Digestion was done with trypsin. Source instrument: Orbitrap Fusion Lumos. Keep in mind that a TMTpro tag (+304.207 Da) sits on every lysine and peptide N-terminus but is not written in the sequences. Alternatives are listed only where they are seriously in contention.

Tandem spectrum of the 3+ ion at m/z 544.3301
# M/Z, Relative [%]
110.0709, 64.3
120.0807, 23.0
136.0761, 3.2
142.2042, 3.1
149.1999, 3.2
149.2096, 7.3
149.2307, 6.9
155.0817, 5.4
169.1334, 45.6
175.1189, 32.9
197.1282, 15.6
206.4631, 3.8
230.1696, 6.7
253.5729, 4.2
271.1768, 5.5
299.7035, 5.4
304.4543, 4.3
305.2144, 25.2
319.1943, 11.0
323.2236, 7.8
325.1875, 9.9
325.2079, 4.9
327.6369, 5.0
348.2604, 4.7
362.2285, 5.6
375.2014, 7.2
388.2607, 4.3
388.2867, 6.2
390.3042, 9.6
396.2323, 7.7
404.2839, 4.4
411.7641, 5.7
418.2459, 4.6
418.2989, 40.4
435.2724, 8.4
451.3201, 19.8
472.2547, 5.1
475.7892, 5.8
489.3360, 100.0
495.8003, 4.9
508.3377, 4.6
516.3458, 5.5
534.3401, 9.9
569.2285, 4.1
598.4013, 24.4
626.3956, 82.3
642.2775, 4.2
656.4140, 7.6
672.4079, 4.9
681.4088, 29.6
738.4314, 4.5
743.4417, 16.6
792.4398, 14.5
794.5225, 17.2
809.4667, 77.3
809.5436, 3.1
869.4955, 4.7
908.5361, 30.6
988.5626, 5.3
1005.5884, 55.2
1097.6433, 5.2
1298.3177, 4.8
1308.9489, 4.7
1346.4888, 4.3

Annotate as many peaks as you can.
489.3360 is b2; 626.3956 is b3; 809.4667 is y6; 110.0709 is H immonium; 1005.5884 is y8; 169.1334 is int PV-CO; 418.2989 is b1; 175.1189 is y1; 908.5361 is y7; 681.4088 is y5; 305.2144 is cleaved tag; 598.4013 is a3; 120.0807 is F immonium; 197.1282 is int PV; 792.4398 is y6-NH3; 325.1875 is int PVQ; 534.3401 is y4; 390.3042 is a1; 435.2724 is y3; 375.2014 is int VQF; 475.7892 is b6++; 411.7641 is b5++; 362.2285 is b4++; 271.1768 is y2-NH3; 988.5626 is y8-NH3; 1097.6433 is b7; 472.2547 is int PVQF; 418.2459 is y3-NH3

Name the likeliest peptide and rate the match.
LAHPVQFVFLR
Confidence: 99%

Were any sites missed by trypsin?
No missed cleavages.

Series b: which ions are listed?
b1, b2, b3, b4, b5, b6 and b7.